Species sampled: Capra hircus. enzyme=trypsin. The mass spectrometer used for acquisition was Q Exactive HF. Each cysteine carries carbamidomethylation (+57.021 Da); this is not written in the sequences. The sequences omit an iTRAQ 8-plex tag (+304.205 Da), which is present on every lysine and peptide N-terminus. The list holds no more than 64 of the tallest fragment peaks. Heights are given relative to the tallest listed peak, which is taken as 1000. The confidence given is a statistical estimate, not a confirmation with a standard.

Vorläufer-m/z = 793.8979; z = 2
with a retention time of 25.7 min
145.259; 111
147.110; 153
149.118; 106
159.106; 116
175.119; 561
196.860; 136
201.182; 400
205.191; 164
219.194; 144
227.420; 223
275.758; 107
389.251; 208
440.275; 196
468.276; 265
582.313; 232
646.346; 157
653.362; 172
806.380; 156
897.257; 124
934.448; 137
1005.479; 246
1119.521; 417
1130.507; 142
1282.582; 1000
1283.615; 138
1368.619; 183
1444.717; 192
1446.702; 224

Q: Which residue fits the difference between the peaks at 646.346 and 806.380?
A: The gap is 160.034, which matches cysteine (C) with carbamidomethylation, residue mass 160.031.

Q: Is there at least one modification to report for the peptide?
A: Modifications to report: none.

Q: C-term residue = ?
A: R = arginine.

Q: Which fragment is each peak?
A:
175.119: y1
389.251: y3
440.275: a1
468.276: b1
582.313: b2
646.346: y5
653.362: b3
806.380: y6
934.448: y7
1005.479: y8
1119.521: y9
1282.582: b8-NH3

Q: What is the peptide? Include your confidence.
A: YNAQCQETIR (99%)